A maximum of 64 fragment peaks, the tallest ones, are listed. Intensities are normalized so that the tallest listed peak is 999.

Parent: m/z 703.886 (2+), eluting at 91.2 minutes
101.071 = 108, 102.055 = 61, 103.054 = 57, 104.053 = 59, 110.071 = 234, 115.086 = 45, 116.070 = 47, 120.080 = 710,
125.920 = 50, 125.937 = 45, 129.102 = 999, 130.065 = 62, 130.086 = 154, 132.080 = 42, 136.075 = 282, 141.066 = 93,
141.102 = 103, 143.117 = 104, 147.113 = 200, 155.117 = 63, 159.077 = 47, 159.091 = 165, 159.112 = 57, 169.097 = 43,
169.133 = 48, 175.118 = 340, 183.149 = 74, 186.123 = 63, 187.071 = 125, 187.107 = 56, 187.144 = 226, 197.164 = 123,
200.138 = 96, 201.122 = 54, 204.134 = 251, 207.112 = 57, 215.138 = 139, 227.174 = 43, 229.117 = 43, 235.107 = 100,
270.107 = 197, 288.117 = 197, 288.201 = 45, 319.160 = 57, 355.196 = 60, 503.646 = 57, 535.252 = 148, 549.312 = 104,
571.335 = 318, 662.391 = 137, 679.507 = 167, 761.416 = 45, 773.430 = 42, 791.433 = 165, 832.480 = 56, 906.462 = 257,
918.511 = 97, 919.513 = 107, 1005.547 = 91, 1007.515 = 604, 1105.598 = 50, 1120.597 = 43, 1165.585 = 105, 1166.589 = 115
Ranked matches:
* KLADFALLCLDGK: probable, 95%
Monoisotopic mass: 1405.7639 Da | Share of listed intensity explained: 32% | Backbone bonds with an ion: 6 of 12 | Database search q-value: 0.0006 | From protein: Lactotransferrin (LTF, P02788) | Protein positions: 586-598 | Organism: Homo sapiens | Observed mass: 1405.757 Da | Peptide ends: one end was not made by the enzyme
Peak assignments: 147.113 [y1 +K], 204.134 [y2 +G], 319.160 [y3 +D], 535.252 [y5 +CL], 761.416 [y7 +LL], 1165.585 [y11], 129.102 [y1-H2O], 130.086 [y1-NH3], 186.123 [y2-H2O], 187.107 [y2-NH3], 120.080 [imm. F], 1166.589 [y11 iso1]

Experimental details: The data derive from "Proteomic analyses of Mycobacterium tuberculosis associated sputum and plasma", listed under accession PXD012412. The study's record names Mycobacterium tuberculosis and Homo sapiens. Recorded for this sample: extract: FASP tryptic digest. The protease here was trypsin. Fragmentation: HCD; instrument: Q Exactive.